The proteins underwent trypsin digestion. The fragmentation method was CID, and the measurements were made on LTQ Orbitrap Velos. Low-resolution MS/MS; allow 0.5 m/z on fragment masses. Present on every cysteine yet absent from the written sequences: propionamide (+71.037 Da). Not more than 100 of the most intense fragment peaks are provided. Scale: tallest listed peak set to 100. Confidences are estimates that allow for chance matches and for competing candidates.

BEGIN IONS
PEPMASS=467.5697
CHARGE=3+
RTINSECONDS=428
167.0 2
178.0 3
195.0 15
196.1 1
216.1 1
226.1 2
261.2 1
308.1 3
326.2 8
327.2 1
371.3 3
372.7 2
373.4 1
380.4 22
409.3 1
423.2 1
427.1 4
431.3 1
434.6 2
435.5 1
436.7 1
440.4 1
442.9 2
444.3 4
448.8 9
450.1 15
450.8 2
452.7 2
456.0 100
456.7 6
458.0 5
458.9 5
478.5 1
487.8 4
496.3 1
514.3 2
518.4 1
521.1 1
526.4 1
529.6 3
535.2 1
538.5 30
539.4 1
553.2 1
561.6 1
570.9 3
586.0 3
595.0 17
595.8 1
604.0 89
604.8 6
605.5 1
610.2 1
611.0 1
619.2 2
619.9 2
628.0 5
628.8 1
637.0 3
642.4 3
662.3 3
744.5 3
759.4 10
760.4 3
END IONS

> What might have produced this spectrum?
GHMTSKPGSSVANK [very strong, 99%]

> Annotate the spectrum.
604.0 → y12^2+
538.5 → y11^2+
380.4 → y8^2+
595.0 → y12-H2O^2+
195.0 → b2
759.4 → y8
448.8 → y13^3+
326.2 → b3
628.0 → b13^2+
444.3 → y9^2+
427.1 → b4
487.8 → y10^2+
760.4 → y8 13C
308.1 → b3-H2O
570.9 → b12^2+
642.4 → b6
662.3 → y7

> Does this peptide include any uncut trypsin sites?
It has none.

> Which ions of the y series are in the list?
y7, y8, y9, y10, y11, y12 and y13.